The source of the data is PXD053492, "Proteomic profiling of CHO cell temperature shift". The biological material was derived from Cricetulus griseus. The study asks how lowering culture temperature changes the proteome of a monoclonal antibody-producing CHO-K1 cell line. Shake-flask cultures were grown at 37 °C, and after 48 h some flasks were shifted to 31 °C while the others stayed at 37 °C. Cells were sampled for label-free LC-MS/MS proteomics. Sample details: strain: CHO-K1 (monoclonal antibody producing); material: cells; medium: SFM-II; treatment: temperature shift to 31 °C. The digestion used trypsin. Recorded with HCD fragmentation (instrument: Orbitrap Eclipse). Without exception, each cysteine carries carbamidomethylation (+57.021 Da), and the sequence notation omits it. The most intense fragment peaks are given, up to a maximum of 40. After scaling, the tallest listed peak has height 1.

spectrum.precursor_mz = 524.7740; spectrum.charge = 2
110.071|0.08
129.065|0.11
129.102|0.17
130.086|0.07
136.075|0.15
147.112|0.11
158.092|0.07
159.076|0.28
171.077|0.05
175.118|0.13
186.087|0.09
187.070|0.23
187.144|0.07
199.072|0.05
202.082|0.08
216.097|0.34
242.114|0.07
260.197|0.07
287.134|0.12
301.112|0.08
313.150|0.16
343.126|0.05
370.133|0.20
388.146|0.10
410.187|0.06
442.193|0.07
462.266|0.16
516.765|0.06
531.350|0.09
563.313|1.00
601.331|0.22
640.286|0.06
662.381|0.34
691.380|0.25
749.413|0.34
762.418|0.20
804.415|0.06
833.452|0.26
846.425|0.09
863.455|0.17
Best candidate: TNAACASLLK
How sure: very strong
Alternatives: none close
Mods: only the fixed ones | Chemical formula: C43H77N13O15S | Monoisotopic mass: 1047.5383 Da | Error: -4.6 ppm | Backbone bonds with an ion: 6 of 9 | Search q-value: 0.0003 | Measured neutral mass: 1047.533 Da | Specificity: one end was not made by the enzyme | Order not fixed by the main ion series: T1-N2, A6-L8
Fragment annotation: y1 at 147.112 | y2 at 260.197 | y5 at 531.350 | y6 at 691.380 | y7 at 762.418 | y8 at 833.452 | b2 at 216.097 | b3 at 287.134 | y1-H2O at 129.102 | y1-NH3 at 130.086 | b2-NH3 at 199.072